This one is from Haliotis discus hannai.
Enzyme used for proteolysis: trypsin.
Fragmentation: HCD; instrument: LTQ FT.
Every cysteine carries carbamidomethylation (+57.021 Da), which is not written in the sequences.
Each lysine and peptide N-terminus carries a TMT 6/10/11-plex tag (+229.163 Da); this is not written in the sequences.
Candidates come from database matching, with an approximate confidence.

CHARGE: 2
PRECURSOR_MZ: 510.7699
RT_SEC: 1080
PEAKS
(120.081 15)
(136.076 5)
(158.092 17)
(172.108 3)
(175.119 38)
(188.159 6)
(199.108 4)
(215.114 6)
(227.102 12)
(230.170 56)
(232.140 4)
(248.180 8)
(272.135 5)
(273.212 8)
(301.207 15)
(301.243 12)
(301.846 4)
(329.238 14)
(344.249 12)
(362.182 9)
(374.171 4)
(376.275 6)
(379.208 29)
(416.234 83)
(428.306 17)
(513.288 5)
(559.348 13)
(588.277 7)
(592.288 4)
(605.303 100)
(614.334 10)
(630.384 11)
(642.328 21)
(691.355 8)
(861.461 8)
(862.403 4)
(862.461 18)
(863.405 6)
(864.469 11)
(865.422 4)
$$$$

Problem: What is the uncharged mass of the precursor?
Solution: 1019.525 Da, where the mass equals 2 times (m/z − 1.00728).

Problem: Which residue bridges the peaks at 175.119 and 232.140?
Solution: The interval measures 57.021 and matches glycine (G), residue mass 57.021.

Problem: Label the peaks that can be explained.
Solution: 175.12 y1, 232.14 y2, 379.21 y3, 605.30 y5, 301.21 b1, 416.23 b2, 513.29 b3, 642.33 b4, 158.09 y1-NH3, 215.11 y2-NH3, 362.18 y3-NH3, 588.28 y5-NH3, 273.21 a1, 614.33 a4, 199.11 int PE-CO, 227.10 int PE, 374.17 int PEF, 120.08 immonium F, 230.17 tag ion

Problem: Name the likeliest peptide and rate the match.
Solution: {"ADPEFGR": "99%"}

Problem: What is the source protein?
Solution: Catalase (cat, A0A8K1T1K0), residues 482 to 488.

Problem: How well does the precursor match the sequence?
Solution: Calc. m/z 510.7692, error +1.3 ppm.

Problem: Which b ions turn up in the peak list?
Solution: b1, b2, b3 and b4.

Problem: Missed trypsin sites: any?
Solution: None were missed.